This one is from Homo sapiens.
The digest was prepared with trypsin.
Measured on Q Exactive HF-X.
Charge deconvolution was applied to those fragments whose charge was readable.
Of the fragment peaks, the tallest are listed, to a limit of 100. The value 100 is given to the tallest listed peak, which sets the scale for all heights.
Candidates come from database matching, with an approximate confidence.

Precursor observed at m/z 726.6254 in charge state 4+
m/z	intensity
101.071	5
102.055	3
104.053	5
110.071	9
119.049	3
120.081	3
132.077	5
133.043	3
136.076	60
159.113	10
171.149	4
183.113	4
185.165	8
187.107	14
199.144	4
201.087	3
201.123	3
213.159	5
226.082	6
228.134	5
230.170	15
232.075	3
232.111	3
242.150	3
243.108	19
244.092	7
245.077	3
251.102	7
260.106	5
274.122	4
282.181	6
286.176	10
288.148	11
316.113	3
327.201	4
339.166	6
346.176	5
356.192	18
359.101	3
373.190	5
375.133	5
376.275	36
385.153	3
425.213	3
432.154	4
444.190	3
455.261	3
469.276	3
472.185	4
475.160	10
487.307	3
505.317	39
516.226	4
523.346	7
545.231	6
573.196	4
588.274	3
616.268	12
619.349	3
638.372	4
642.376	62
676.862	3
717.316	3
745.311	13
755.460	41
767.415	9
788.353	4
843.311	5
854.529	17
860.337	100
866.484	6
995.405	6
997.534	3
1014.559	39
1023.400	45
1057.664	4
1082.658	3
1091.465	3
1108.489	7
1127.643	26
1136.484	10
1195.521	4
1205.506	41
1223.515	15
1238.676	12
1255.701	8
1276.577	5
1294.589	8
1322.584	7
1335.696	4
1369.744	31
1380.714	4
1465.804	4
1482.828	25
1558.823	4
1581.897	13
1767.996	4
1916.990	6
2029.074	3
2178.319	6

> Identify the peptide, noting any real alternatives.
{"RMPC(cam)AEDYLSVVLNQLC(cam)VLHEK(tmt)": "99%"}

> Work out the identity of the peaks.
101.07 imm Q, 102.06 imm E, 104.05 imm M, 110.07 imm H, 133.04 imm C(cam), 136.08 imm Y, 159.11 internal SV-CO, 171.15 internal VV-CO, 183.11 internal LS-H2O, 185.17 internal VL-CO, 187.11 internal SV, 199.14 internal VV, 201.09 internal AE, 201.12 internal LS, 213.16 internal VL, 228.13 internal LN, 230.17 intact tag, 232.08 internal C(cam)A, 232.11 internal C(cam)V-CO, 242.15 internal QL, 243.11 internal NQ, 245.08 internal ED, 260.11 internal C(cam)V, 274.12 internal LC(cam), 286.18 internal SVV, 288.15 b2, 316.11 internal AED, 327.20 internal VLN, 356.19 internal LNQ, 373.19 internal LC(cam)V, 376.28 y1, 455.26 internal VLNQ, 469.28 internal LNQL, 487.31 y2-H2O, 505.32 y2, 516.23 internal NQLC(cam), 545.23 b4, 573.20 internal PC(cam)AED, 588.27 a5, 616.27 b5, 619.35 y8-H2O^2, 642.38 y3, 676.86 y9-NH3^2, 717.32 a6, 745.31 b6, 755.46 y4, 843.31 b7-NH3, 854.53 y5, 860.34 b7, 995.41 a8, 997.53 y6-NH3, 1014.56 y6, 1023.40 b8, 1108.49 a9, 1127.64 y7, 1136.48 b9, 1195.52 a10, 1205.51 b10-H2O, 1223.52 b10, 1238.68 y8-NH3, 1255.70 y8, 1294.59 a11, 1322.58 b11, 1369.74 y9, 1465.80 y10-NH3, 1482.83 y10, 1581.90 y11, 1768.00 y13

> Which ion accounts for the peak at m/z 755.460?
What appears at m/z 755.460 is y4, namely the last 4 residues (LHEK), charge 1+.

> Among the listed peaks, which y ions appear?
y1, y2, y3, y4, y5, y6, y7, y8, y9, y10, y11 and y13.